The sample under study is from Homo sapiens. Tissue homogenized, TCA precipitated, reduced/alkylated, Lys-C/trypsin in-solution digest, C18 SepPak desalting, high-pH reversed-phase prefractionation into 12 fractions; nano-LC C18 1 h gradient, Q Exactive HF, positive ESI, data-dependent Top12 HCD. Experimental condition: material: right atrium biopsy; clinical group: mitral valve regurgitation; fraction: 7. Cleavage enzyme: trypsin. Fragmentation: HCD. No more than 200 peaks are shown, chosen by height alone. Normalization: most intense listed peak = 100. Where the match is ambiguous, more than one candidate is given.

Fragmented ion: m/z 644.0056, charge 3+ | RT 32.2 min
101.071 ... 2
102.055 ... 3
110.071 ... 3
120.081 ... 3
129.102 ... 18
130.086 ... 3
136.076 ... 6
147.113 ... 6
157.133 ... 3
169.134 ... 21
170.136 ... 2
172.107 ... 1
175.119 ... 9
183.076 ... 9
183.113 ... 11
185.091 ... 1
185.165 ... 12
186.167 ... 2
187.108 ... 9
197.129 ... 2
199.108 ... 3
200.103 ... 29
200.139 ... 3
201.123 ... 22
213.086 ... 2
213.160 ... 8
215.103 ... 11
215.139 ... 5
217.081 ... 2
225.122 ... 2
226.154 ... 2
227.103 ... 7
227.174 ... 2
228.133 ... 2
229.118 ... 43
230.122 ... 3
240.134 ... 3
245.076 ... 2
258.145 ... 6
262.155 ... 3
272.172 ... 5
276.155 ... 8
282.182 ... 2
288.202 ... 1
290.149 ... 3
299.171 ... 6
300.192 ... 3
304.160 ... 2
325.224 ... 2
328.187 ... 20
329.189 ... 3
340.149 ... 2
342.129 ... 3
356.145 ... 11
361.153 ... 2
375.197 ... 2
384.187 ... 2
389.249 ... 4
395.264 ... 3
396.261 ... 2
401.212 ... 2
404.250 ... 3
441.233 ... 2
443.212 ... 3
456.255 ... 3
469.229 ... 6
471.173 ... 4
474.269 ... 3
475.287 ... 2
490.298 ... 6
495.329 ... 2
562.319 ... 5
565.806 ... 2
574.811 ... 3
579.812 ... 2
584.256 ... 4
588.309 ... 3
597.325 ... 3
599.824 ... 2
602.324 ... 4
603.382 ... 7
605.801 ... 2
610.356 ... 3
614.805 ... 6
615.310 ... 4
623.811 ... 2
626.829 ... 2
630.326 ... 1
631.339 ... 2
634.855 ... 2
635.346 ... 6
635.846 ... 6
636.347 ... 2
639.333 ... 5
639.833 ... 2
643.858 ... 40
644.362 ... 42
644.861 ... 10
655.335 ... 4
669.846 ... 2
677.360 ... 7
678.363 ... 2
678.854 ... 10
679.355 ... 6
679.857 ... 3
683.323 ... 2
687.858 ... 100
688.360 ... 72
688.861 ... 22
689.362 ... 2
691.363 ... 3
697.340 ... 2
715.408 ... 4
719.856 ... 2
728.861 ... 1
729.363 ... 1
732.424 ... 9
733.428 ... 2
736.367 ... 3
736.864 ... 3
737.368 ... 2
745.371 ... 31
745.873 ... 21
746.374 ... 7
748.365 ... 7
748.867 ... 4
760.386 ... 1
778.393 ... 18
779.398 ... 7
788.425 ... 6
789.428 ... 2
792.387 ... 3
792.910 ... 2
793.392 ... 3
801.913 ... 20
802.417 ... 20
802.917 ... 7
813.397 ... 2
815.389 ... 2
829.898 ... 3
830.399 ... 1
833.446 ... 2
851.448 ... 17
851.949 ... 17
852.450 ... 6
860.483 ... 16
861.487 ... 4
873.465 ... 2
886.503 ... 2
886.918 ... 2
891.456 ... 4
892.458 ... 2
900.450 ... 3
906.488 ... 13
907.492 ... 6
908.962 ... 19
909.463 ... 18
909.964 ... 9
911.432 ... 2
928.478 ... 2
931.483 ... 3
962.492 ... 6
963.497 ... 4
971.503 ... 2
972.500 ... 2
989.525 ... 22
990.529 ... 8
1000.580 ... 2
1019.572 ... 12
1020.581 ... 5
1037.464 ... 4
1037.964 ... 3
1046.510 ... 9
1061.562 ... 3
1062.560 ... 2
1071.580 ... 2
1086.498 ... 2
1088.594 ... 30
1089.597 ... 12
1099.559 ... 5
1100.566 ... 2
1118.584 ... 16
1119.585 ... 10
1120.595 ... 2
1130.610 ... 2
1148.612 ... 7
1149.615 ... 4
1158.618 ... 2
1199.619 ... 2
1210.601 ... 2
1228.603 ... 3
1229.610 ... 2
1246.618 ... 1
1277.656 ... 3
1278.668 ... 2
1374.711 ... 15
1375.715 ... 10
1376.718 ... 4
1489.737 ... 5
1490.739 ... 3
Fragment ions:
ion	m/z
y12(2+)	687.858
y12(2+) isotope	688.360
b2	229.118
y13(2+)	745.371
y12(2+) 2nd isotope	688.861
a2	201.123
y13(2+) isotope	745.873
y14(2+)	801.913
b3	328.187
y14(2+) isotope	802.417
y16(2+)	908.962
y1-H2O	129.102
y7	778.393
y16(2+) isotope	909.463
y15(2+)	851.448
y15(2+) isotope	851.949
y12	1374.711
y8	906.488
internal VL-CO	185.165
y9	1019.572
internal DV	215.103
internal PEE	356.145
y12-H2O(2+)	678.854
y12 isotope	1375.715
internal DV-CO	187.108
y16(2+) 2nd isotope	909.964
y2	276.155
internal VL	213.160
internal PE	227.103
y14(2+) 2nd isotope	802.917
y7 isotope	779.398
y13(2+) 2nd isotope	746.374
y10	1148.612
y15(2+) 2nd isotope	852.450
y2-H2O	258.145
y8 isotope	907.492
internal PEEL	469.229
y12-H2O(2+) isotope	679.355
y1	147.113
b6-H2O	635.346
y5	562.319
y13	1489.737
y9 isotope	1020.581
y11(2+)	639.333
y10 isotope	1149.615
internal DPEE	471.173
y12 2nd isotope	1376.718
y11	1277.656
internal PE-CO	199.108
y12-H2O(2+) 2nd isotope	679.857
y1-NH3	130.086
y13-H2O(2+)	736.367
internal DVLD	443.212
b2 isotope	230.122
internal DPE	342.129
y16-NH3(2+)	900.450
y6	691.363
y13-H2O(2+) isotope	736.864
internal PEELK	597.325
Imm-E	102.055
a3	300.192
y10(2+)	574.811
b3 isotope	329.189
y13 isotope	1490.739
internal AK	200.139
y3	404.250
y11 isotope	1278.668
y11(2+) isotope	639.833
b6-H2O isotope	636.347
y13-H2O(2+) 2nd isotope	737.368
y4	475.287
y10-H2O(2+)	565.806
y14-H2O(2+)	792.910
y12(2+) 3rd isotope	689.362
internal VL-CO isotope	186.167
b8	911.432
b13-NH3(2+)	719.856
internal DP	213.086
internal SE	217.081
y10-H2O	1130.610
y7-H2O	760.386
internal DP-CO	185.091
y11-H2O(2+)	630.326
Hits:
- IDVLDPEELKSESAKEK [very high, 99%]
PTMs: none; Elemental formula: C83H140N20O32; Explained intensity: 58%; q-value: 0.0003; Protein match: Protein PBDC1 (PBDC1, Q9BVG4); Neutral mass: 1928.995 Da; Order not fixed by the main ion series: none